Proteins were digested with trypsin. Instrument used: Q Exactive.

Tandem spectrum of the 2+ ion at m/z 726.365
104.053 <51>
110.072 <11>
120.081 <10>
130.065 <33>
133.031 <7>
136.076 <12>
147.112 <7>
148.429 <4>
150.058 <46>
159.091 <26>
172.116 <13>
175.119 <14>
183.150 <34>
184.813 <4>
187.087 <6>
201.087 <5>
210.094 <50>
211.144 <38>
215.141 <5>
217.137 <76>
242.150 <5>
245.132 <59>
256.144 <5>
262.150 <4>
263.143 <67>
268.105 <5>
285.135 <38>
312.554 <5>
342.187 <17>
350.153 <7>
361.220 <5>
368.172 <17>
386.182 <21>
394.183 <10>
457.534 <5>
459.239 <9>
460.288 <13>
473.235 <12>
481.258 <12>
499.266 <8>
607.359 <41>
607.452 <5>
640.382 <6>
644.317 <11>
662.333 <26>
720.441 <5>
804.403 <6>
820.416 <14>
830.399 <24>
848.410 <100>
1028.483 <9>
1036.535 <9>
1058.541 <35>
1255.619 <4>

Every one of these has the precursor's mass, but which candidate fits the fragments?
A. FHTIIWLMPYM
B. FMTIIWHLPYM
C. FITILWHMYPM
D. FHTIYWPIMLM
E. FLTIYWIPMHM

Selected: D, FHTIYWPIMLM. The number of matched b and y ions is 4 for A, 1 for B, 1 for C, 10 for D and 1 for E.

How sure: 99%
What each peak is:
150.058 → y1+
263.143 → y2+
394.183 → y3+
285.135 → b2+
386.182 → b3+
499.266 → b4+
662.333 → b5+
848.410 → b6+
473.235 → b7++
1058.541 → b8+
245.132 → y2-H2O+
368.172 → b3-H2O+
481.258 → b4-H2O+
644.317 → b5-H2O+
830.399 → b6-H2O+
820.416 → a6+
183.150 → PI-CO internal
211.144 → PI internal
215.141 → TI internal
342.187 → PIM internal
104.053 → imm M
110.072 → imm H
120.081 → imm F
136.076 → imm Y
159.091 → imm W